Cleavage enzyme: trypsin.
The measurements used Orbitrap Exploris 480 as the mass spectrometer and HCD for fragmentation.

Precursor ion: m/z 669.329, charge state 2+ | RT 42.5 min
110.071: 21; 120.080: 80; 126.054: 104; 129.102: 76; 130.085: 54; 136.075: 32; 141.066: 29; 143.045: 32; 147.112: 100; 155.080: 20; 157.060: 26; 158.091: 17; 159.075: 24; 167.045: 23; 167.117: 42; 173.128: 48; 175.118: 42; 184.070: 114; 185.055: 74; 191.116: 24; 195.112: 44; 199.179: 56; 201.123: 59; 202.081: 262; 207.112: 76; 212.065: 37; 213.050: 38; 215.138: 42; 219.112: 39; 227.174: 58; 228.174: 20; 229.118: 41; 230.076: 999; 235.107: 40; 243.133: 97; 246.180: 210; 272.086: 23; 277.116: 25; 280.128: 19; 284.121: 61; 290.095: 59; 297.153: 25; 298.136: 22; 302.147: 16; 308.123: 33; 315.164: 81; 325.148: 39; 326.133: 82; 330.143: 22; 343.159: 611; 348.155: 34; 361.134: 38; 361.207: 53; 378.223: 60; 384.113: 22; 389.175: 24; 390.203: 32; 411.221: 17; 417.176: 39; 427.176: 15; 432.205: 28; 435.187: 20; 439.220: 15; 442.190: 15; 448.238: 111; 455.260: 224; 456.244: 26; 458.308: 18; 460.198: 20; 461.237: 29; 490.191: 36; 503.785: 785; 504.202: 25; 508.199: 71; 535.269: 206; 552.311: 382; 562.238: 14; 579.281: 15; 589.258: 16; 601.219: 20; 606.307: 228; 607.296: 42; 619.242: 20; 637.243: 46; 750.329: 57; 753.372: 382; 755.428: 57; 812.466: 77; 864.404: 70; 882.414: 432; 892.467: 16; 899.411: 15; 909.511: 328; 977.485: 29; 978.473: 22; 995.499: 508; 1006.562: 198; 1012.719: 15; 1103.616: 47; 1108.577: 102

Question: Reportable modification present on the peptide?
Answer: None to report.

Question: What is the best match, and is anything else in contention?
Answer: NDILEFASSDVK (confidence 99%)

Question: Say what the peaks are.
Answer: 120.080 imm(F), 129.102 y1-18, 130.085 y1-17, 141.066 int AS-18, 147.112 y1, 159.075 int AS, 191.116 int FA-28, 199.179 int IL-28, 201.123 int DI-28, 202.081 a2, 212.065 b2-18, 213.050 b2-17, 215.138 int LE-28, 219.112 int FA, 227.174 int IL, 229.118 int DI, 230.076 b2, 243.133 int LE, 246.180 y2, 272.086 int SSD-18, 277.116 int EF, 290.095 int SSD, 315.164 a3, 325.148 b3-18, 326.133 b3-17, 330.143 int EFA-18, 343.159 b3, 348.155 int EFA, 361.134 int ASSD, 361.207 y3, 390.203 int LEF, 435.187 int EFAS, 439.220 b4-17, 448.238 y4, 456.244 b4, 461.237 int LEFA, 535.269 y5, 606.307 y6, 753.372 y7, 864.404 y8-18, 882.414 y8, 977.485 y9-18, 978.473 y9-17, 995.499 y9, 1108.577 y10
Looks chimeric with: SFPPPGPAEGLLR, charge 2, m/z 669.36; its peaks: 175.118 y1, 235.107 b2, 458.308 y4, 909.511 y9, 1006.562 y10, 1103.616 y11